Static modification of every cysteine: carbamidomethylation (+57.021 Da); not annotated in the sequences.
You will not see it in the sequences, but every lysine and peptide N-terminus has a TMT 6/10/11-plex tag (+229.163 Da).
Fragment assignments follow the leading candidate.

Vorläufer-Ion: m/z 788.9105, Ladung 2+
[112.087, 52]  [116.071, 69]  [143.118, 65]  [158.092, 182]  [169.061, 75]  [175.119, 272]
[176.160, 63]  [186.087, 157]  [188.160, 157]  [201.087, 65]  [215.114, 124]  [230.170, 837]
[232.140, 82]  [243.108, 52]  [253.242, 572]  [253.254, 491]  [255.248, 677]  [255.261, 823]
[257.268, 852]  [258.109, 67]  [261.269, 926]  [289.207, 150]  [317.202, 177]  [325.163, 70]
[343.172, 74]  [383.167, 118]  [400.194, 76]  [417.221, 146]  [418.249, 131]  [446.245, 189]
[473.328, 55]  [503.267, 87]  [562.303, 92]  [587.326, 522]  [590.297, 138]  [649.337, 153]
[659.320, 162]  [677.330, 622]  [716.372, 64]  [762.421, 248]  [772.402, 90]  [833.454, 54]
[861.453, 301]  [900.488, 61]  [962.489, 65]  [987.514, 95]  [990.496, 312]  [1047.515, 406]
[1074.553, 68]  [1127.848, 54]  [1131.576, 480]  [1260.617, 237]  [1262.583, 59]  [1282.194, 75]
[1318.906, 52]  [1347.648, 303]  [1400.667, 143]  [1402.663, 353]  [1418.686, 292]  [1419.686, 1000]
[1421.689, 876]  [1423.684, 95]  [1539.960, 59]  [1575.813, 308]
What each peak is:
175.12 → y1+
232.14 → y2+
417.22 → y4+
587.33 → y6+
716.37 → y7+
900.49 → y9+
987.51 → y10+
1074.55 → y11+
1131.58 → y12+
1260.62 → y13+
317.20 → b1+
446.25 → b2+
503.27 → b3+
590.30 → b4+
677.33 → b5+
861.45 → b7+
990.50 → b8+
1047.52 → b9+
158.09 → y1-NH3+
215.11 → y2-NH3+
343.17 → y3-NH3+
400.19 → y4-NH3+
659.32 → b5-H2O+
772.40 → b6-H2O+
289.21 → a1+
418.25 → a2+
562.30 → a4+
649.34 → a5+
833.45 → a7+
243.11 → int. GQG
258.11 → int. AEG
112.09 → immonium R-NH3
230.17 → cleaved tag
Peptide: SEGSSIAEGIGQGR
How sure: very high, 99%
Molecular formula: C61[13C]4H110N19[15N]O25
Monoisotopic mass: 1575.8056 Da
Mass error: +0.6 ppm
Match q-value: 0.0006
Organism: Mytilus galloprovincialis
Neutral mass: 1575.806 Da

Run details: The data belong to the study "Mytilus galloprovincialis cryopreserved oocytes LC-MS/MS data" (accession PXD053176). Sample origin: Mytilus galloprovincialis. Conditions of this sample: material: oocytes; multiplexed conditions: seawater control, DMSO 1.5 M, ethylene glycol 1.5 M, each cryoprotectant with flash freezing or monitored slow freezing; fraction: 2. Digestion of the proteins employed trypsin. The mass spectrometer used for acquisition was LTQ Orbitrap Elite.